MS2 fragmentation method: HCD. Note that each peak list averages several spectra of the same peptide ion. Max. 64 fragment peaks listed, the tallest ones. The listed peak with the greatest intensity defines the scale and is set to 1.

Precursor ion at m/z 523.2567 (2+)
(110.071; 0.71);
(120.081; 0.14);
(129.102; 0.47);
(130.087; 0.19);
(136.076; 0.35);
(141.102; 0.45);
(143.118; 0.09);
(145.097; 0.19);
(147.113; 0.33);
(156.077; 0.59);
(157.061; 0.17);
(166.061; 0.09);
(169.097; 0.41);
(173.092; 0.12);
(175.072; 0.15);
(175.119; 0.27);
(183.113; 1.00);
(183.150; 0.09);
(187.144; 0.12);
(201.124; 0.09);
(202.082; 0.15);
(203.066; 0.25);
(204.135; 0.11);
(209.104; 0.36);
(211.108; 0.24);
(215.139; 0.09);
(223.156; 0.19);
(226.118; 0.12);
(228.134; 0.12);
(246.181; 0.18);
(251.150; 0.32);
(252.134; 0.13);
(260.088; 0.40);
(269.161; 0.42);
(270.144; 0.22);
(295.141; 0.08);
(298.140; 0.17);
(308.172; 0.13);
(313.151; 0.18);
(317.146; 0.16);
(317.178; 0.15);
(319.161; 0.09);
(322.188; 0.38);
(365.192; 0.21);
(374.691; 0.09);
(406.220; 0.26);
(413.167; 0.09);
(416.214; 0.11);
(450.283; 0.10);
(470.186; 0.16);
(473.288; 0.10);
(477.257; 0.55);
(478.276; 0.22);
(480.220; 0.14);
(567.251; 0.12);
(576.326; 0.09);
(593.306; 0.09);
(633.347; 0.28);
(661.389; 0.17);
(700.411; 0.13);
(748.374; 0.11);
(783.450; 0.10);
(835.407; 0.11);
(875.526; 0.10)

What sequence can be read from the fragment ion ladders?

At charge 2+, a precursor m/z of 523.2567 gives a neutral mass of 1044.499 Da.

y series | from C-terminus | start H2O + H+ (19.018):
y1 156.077: +137.059 = H
y2 269.161: +113.084 = L/I
y3 406.220: +137.059 = H
y4 477.257: +71.037 = A
y5 576.326: +99.069 = V
y6 633.347: +57.021 = G
y7 748.374: +115.027 = D
y8 835.407: +87.033 = S
The last y ion falls 210.10 short of MH+, which corresponds to a gap that this step does not resolve

Here is the b series, read from the N-terminus and starting from a proton (1.007):
b? 211.108: +210.101 = a gap that this step does not resolve
b? 298.140: +87.032 = S
b? 413.167: +115.027 = D
b? 470.186: +57.019 = G

What the steps support is {210.101}SDGVAHLH; they leave the rest open. L is written for L/I.

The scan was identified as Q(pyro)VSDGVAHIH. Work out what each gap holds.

210.101 = Q(pyro)V (calculated 210.100)
The peptide's calculated mass is 1044.499 Da.

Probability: 99%
Peak labels: Imm-H = 110.071, y1 = 156.077, a2 = 183.113, b2 = 211.108, internal GVA = 228.134, y2-H2O = 251.150, internal SDG = 260.088, y2 = 269.161, a3 = 270.144, b3 = 298.140, internal VAH = 308.172, y6 2+ = 317.178, internal AHI = 322.188, internal GVAH = 365.192, y7 2+ = 374.691, y3 = 406.220, b4 = 413.167, b5 = 470.186, y4 = 477.257, y5 = 576.326, y6 = 633.347, y7 = 748.374, y8 = 835.407